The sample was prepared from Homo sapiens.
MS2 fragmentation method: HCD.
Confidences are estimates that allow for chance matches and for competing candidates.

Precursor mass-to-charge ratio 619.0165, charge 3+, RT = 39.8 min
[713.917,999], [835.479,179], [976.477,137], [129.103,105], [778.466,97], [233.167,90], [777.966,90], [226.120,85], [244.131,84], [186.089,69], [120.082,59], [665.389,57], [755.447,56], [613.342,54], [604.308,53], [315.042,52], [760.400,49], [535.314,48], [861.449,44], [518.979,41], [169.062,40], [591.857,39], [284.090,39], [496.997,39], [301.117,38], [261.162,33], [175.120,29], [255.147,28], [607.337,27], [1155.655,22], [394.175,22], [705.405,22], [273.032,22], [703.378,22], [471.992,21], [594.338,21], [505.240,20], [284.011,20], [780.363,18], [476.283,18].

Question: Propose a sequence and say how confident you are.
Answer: GQDKPFLSARPSTVVPR [99%]

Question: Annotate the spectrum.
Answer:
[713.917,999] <y13++>, [835.479,179] <y15++>, [976.477,137] <?>, [129.103,105] <?>, [778.466,97] <y14++ M+1>, [233.167,90] <int FL-CO>, [777.966,90] <y14++>, [226.120,85] <?>, [244.131,84] <int DK>, [186.089,69] <b2>, [120.082,59] <Imm-F>, [665.389,57] <y12++>, [755.447,56] <y7>, [613.342,54] <parent-NH3+++>, [604.308,53] <?>, [315.042,52] <?>, [760.400,49] <?>, [535.314,48] <y10++>, [861.449,44] <?>, [518.979,41] <y14+++>, [169.062,40] <b2-NH3>, [591.857,39] <y11++>, [284.090,39] <b3-NH3>, [496.997,39] <?>, [301.117,38] <b3>, [261.162,33] <int FL>, [175.120,29] <y1>, [255.147,28] <y2-NH3>, [607.337,27] <?>, [1155.655,22] <?>, [394.175,22] <?>, [705.405,22] <y13-NH3++>, [273.032,22] <?>, [703.378,22] <?>, [471.992,21] <?>, [594.338,21] <?>, [505.240,20] <?>, [284.011,20] <?>, [780.363,18] <?>, [476.283,18] <?>.